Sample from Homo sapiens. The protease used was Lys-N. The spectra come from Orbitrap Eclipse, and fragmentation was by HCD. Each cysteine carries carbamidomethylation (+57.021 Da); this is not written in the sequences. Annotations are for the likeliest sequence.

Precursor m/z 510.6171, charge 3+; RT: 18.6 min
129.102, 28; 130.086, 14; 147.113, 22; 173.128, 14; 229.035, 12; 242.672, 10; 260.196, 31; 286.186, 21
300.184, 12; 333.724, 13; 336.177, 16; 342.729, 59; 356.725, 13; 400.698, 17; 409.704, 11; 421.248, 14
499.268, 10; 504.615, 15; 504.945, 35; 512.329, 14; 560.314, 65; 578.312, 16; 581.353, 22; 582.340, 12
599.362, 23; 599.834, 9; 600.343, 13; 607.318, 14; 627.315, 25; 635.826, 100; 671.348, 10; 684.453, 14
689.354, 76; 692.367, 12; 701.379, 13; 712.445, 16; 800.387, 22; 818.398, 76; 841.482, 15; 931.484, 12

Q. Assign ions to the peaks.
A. 560.314 y5, 689.354 y6, 818.398 y7, 409.704 y7++, 931.484 y8, 701.379 y12++, 512.329 b4, 599.362 b5, 300.184 b5++, 712.445 b6, 356.725 b6++, 841.482 b7, 421.248 b7++, 671.348 y6-H2O, 336.177 y6-H2O++, 800.387 y7-H2O, 400.698 y7-H2O++, 692.367 y12-H2O++, 581.353 b5-H2O, 582.340 b5-NH3, 684.453 a6, 504.615 parent-H2O+++, 504.945 parent-NH3+++

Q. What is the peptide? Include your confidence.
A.
1. KRQVSIEEGERKA (confident)

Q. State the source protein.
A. Ras-related protein Rab-6A (RAB6A, P20340), residues 133 to 145; number of other genes with the same peptide: 1.

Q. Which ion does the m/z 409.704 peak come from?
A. That's y7++ at m/z 409.704, in other words the last 7 residues (EEGERKA), charge 2+.